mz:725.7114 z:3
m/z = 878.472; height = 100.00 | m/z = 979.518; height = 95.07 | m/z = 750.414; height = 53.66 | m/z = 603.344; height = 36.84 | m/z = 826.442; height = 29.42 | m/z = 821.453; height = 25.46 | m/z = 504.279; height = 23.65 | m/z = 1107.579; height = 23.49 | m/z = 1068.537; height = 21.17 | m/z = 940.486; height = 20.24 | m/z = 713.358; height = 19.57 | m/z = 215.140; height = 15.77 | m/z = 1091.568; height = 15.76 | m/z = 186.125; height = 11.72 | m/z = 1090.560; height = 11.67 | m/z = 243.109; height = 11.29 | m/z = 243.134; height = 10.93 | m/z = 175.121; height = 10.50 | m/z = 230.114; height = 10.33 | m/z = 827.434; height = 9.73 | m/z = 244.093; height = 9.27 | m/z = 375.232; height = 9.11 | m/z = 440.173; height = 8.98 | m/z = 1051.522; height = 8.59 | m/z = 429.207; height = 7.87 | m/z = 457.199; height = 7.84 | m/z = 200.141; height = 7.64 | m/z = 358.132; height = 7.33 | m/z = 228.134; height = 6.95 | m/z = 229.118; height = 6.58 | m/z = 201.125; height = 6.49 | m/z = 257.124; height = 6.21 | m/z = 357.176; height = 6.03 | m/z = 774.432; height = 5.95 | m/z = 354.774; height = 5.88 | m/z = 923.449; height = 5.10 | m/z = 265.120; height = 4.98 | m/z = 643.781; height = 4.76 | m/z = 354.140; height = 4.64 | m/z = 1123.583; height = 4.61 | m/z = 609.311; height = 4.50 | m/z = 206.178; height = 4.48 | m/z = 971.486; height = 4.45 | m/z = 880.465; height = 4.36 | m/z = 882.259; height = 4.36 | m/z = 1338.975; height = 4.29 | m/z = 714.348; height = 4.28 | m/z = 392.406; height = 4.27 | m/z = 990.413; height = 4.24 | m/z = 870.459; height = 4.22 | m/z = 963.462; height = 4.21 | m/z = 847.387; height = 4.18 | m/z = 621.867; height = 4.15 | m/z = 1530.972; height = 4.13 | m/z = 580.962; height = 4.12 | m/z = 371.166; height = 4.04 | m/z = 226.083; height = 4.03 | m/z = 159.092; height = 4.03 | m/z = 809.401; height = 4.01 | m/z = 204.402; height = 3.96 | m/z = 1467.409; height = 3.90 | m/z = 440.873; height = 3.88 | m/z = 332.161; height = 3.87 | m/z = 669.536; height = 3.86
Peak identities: y1 175.121 | y3 375.232 | y4 504.279 | y5 603.344 | y6 750.414 | y7 821.453 | y8 878.472 | y9 979.518 | y10 1107.579 | b3 244.093 | b4 358.132 | b5 457.199 | b7 713.358 | b7^2 357.176 | b8 826.442 | b9 940.486 | b10 1068.537 | y10-NH3 1090.560 | y11-H2O^2 609.311 | b3-H2O 226.083 | b5-NH3 440.173 | b8-NH3 809.401 | b9-NH3 923.449 | b10-NH3 1051.522 | b16-H2O^2 827.434 | a5 429.207 | int(IN-CO) 200.141 | int(IS) 201.125 | int(EI-CO) 215.140 | int(IN) 228.134 | int(VE) 229.118 | int(QT) 230.114 | int(NQ) 243.109 | int(EI) 243.134 | int(QQ) 257.124 | int(NQQ) 371.166 | y10-NH3 iso1 1091.568
Best hit: GGENVK[Carbamidomethyl]AINQQTGAFVEISR [leaning, 75%]

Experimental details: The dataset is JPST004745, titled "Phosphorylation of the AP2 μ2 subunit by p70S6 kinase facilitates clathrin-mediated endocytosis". The sample derives from Rattus rattus. Recorded for this sample: treatment: p70S6 kinase inhibitor. Protease for the digest: trypsin. Peptides were fragmented with HCD and the spectra were recorded on LTQ Orbitrap Elite.